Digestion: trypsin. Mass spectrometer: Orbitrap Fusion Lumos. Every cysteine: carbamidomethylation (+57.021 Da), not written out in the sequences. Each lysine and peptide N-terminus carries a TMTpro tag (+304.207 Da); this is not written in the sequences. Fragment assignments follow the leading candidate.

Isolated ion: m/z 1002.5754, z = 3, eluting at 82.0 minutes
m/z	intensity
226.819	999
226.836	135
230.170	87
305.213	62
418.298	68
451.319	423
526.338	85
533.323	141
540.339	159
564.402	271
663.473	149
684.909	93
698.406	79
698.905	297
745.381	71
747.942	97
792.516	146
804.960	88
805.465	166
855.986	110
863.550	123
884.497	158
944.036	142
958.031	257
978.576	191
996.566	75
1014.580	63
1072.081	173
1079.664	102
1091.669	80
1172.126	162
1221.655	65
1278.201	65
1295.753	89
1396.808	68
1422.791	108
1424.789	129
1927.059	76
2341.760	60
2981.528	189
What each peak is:
| m/z | ion |
|---|---|
| 451.32 | y1 +K |
| 564.40 | y2 +L |
| 663.47 | y3 +V |
| 792.52 | y4 +E |
| 863.55 | y5 +A |
| 978.58 | y6 +D |
| 1091.67 | y7 +I |
| 1295.75 | y9 +GF |
| 1927.06 | y15 |
| 418.30 | b1 +L |
| 533.32 | b2 +D |
| 1079.66 | b4 +NK |
| 540.34 | b4++ |
| 1396.81 | b7 +PGY |
| 698.91 | b7++ |
| 805.47 | b9++ +VN |
| 855.99 | b10++ +T |
| 884.50 | b11++ +G |
| 958.03 | b12++ +F |
| 1014.58 | b13++ +I |
| 1072.08 | b14++ +D |
| 1172.13 | b16++ +AE |
| 1221.66 | b17++ +V |
| 1278.20 | b18++ +L |
| 996.57 | precursor-H2O+++ |
| 305.21 | intact tag |
Sequence: LDNKPGYVNTGFIDAEVLK (favoured) or IDNKPGYVNTGFIDAEVLK (outside chance)
The I/L forms fit the peaks equally well.
Observed mass: 3004.704 Da